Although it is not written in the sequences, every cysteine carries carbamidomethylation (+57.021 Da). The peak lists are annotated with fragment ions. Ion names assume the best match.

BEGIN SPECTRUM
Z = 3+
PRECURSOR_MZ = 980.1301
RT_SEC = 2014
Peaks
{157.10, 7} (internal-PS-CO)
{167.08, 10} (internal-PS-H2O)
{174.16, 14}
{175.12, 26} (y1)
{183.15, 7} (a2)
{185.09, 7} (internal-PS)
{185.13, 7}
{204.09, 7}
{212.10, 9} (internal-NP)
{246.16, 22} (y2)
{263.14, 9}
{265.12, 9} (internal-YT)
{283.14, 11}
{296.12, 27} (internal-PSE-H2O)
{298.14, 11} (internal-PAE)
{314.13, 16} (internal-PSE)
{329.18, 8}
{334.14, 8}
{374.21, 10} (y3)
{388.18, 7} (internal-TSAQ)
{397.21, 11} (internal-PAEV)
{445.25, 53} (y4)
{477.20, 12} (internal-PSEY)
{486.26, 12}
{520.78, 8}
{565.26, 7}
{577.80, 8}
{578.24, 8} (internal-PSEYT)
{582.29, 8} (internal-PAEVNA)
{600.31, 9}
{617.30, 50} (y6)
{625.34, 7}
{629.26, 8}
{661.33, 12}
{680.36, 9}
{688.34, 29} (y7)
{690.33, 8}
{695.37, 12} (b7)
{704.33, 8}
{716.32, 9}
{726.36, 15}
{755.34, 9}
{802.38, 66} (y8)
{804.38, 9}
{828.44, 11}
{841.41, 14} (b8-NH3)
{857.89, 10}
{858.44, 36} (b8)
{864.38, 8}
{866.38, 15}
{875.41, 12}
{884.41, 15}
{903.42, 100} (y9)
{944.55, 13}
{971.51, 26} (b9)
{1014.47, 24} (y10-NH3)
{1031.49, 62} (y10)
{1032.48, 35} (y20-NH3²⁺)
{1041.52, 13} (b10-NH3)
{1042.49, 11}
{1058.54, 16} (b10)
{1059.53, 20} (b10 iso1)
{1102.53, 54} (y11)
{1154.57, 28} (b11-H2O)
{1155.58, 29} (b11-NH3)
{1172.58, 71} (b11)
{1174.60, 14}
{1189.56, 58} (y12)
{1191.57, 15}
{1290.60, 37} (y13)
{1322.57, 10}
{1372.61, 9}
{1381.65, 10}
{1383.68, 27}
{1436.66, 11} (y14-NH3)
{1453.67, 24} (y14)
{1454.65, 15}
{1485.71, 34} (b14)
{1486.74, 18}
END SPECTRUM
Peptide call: IPAEVNAYLSNPSEYTSAQTNAGDAQAR - 0.98
Mods: none; Precursor mass error: -1.9 ppm; Matched intensity: 73%; Cleavages seen: 18 of 27; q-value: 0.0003; Residues the ladder does not order: I1-A7, P12-E14, G23-D24

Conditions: Species of origin: Nicotiana benthamiana. Proteins were cut into peptides with trypsin. MS/MS on Q Exactive, fragmentation by HCD.